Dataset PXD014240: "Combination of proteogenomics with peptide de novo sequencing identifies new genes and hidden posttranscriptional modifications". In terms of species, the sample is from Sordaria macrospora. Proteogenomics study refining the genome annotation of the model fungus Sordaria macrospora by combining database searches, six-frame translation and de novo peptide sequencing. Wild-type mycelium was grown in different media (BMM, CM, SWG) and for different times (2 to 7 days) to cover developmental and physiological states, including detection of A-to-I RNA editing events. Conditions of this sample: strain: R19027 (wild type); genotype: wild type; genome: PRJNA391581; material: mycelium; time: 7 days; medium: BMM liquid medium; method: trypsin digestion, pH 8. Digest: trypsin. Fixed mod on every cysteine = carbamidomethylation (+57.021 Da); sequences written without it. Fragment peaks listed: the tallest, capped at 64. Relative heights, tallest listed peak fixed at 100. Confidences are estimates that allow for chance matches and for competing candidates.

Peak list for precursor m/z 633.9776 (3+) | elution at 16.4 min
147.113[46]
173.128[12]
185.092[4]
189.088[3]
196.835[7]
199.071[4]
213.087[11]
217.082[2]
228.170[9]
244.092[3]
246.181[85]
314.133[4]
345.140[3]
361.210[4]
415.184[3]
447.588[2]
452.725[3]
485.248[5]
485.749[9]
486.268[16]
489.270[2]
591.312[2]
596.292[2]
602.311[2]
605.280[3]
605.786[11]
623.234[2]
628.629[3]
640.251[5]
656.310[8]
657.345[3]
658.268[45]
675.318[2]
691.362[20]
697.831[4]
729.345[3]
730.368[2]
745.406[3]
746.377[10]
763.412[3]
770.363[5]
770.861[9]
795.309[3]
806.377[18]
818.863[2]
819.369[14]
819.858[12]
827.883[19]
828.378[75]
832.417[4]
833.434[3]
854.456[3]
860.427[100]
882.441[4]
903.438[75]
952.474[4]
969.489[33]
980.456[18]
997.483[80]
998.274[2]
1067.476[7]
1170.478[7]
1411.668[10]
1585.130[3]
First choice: DTLRPYNHPDTTQDVK (confident, 99%)
Modified residues: none
Precursor mass error: -0.7 ppm
Backbone bonds with an ion: 11 of 15
Observed mass: 1898.911 Da
Residues whose order the peaks leave open: D1-T2, L3-R4, P5-Y6
Identified fragments:
y1	147.113
internal-PD-28	185.092
a2	189.088
b2-18	199.071
internal-PD	213.087
b2	217.082
y2-18	228.170
internal-QD	244.092
y2	246.181
internal-PDT	314.133
internal-TQD	345.140
y3	361.210
internal-PDTT	415.184
b4	486.268
y4	489.270
b10-18^2	596.292
b10^2	605.280
internal-PDTTQD	658.268
y6	691.362
b12-17^2	697.831
b6-17	729.345
b6	746.377
b13^2	770.363
y7	806.377
b14-18^2	818.863
b14-17^2	819.369
b14^2	827.883
y14-18^2	833.434
b7	860.427
y8	903.438
a8	969.489
b8-17	980.456
b8	997.483
b12	1411.668